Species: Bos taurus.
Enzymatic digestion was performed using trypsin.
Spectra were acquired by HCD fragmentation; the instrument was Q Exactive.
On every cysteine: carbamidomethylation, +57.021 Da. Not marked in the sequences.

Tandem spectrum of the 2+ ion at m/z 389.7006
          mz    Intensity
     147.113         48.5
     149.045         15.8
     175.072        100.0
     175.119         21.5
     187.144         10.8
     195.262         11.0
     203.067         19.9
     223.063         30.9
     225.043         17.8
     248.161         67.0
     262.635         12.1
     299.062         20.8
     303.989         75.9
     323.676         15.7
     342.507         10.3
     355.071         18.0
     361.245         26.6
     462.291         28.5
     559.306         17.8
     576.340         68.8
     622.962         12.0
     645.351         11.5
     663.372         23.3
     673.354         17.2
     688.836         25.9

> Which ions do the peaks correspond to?
147.113 (y1) | 175.072 (a2) | 203.067 (b2) | 248.161 (y2) | 323.676 (y6-17^2) | 361.245 (y3) | 462.291 (y4) | 559.306 (y5-17) | 576.340 (y5) | 645.351 (y6-18) | 663.372 (y6)

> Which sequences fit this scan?
DSNTLTK
Conf.: very strong
Competing matches: nothing close

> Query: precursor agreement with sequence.
The mass error is -0.3 ppm, as the calculated m/z is 389.7007.

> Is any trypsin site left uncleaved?
Zero missed sites.

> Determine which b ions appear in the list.
b2.

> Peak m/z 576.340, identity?
The annotation at m/z 576.340 is y5, which stands for the last 5 residues (NTLTK), charge 1+.